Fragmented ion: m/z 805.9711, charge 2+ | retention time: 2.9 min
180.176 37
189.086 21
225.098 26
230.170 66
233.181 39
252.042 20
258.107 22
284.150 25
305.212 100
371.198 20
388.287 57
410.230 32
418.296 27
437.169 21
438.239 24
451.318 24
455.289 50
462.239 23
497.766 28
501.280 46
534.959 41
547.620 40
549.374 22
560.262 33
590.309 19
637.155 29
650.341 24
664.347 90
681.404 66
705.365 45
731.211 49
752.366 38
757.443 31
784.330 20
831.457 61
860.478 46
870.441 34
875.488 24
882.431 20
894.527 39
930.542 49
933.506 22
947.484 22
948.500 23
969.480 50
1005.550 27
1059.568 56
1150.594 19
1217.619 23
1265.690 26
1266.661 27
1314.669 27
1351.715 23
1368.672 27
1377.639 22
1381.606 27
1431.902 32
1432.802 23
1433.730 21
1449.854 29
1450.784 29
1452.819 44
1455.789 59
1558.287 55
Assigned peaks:
ion	m/z
y1	451.318
y3	681.404
y5	894.527
b1	418.296
b5	831.457
b7	1059.568
y6-NH3	1005.550
tag ion	305.212
Leading candidate: [+304.2071]-LGNQNVETK[+304.2071] (very high)
Precursor error: -0.5 ppm
Protein: m-AAA protease-interacting protein 1, mitochondrial (MAIP1, Q8WWC4)
Neutral mass: 1609.928 Da

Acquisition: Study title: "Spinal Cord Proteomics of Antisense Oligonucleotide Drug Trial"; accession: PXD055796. Sampled organism(s): Homo sapiens. Sample conditions: run type: fraction series; material: spinal cord tissue; extract: high-pH reversed-phase peptide fraction; fraction: 86. The digesting enzyme was trypsin. Mass spectrometer: Orbitrap Astral. Fragmentation method: HCD.